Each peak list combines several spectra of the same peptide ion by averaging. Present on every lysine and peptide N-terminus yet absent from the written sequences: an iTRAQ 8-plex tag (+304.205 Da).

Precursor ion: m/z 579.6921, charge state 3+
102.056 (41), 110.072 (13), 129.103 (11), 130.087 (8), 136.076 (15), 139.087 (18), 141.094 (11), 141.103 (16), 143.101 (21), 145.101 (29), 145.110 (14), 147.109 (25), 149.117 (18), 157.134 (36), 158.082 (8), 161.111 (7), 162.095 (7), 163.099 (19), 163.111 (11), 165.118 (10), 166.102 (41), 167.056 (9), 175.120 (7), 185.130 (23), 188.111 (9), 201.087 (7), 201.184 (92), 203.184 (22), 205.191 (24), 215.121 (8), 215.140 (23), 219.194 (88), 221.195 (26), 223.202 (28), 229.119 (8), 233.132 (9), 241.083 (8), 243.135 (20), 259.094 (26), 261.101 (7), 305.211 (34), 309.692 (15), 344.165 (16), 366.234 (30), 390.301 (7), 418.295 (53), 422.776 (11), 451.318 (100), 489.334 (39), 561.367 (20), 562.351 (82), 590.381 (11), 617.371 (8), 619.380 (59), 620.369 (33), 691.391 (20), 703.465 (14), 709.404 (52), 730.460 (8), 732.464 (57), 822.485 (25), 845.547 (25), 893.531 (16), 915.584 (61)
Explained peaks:
* 451.318 = y1
* 709.404 = y3
* 822.485 = y4
* 893.531 = y5
* 418.295 = b1
* 489.334 = b2
* 915.584 = b6
* 562.351 = y2-H2O
* 691.391 = y3-H2O
* 390.301 = a1
* 590.381 = a3
* 102.056 = immonium E
* 305.211 = intact tag
Best hit: LAELLALEEK
Estimated confidence: 99%
Mods: only the fixed ones
Chemical formula: C65[13C]14H137N17[15N]2O23
Theoretical neutral mass: 1736.0545 Da
Share of listed intensity explained: 33%
Bonds covered: 6 of 9
Protein: Replication restart protein DnaT (dnaT, P0A8J2)
Position in protein: 50-59
Taxon: Escherichia coli
Stretches of unproven order: E3-L5

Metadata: The sample under study is from Escherichia coli. The spectra were recorded with HCD fragmentation.